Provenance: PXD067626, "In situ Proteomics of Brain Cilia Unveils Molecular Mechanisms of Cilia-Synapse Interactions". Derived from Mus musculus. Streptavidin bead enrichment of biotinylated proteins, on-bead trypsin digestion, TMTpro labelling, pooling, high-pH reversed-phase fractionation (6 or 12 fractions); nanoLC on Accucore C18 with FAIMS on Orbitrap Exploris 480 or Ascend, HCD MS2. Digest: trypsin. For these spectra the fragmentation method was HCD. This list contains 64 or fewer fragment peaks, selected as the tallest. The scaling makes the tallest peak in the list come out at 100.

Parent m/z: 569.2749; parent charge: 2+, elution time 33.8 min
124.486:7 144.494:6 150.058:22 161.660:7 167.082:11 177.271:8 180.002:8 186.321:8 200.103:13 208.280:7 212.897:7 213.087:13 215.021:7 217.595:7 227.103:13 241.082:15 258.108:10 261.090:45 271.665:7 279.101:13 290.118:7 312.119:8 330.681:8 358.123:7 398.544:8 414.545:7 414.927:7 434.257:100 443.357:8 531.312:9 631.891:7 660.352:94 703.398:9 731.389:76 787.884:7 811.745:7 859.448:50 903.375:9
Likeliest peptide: [TMTpro]-EPEAQEM
Est. probability: 0.99
Mods: a TMTpro tag on the N-terminus
Elemental formula: C41[13C]7H77N9[15N]2O18S
Monoisotopic mass: 1136.5344 Da
Precursor error: +0.7 ppm
Matched intensity: 69%
From protein: Septin-9 (Septin9, Q80UG5)
Residues: 577-583
Measured neutral mass: 1136.535 Da
Peak identities:
124.486 7 ?
144.494 6 ?
150.058 22 y1
161.660 7 ?
167.082 11 ?
177.271 8 ?
180.002 8 ?
186.321 8 ?
200.103 13 internal AQ
208.280 7 ?
212.897 7 ?
213.087 13 ?
215.021 7 ?
217.595 7 ?
227.103 13 internal PE
241.082 15 ?
258.108 10 internal QE
261.090 45 y2-H2O
271.665 7 ?
279.101 13 y2
290.118 7 ?
312.119 8 ?
330.681 8 ?
358.123 7 ?
398.544 8 ?
414.545 7 ?
414.927 7 ?
434.257 100 b1
443.357 8 ?
531.312 9 b2
631.891 7 ?
660.352 94 b3
703.398 9 a4
731.389 76 b4
787.884 7 ?
811.745 7 ?
859.448 50 b5
903.375 9 ?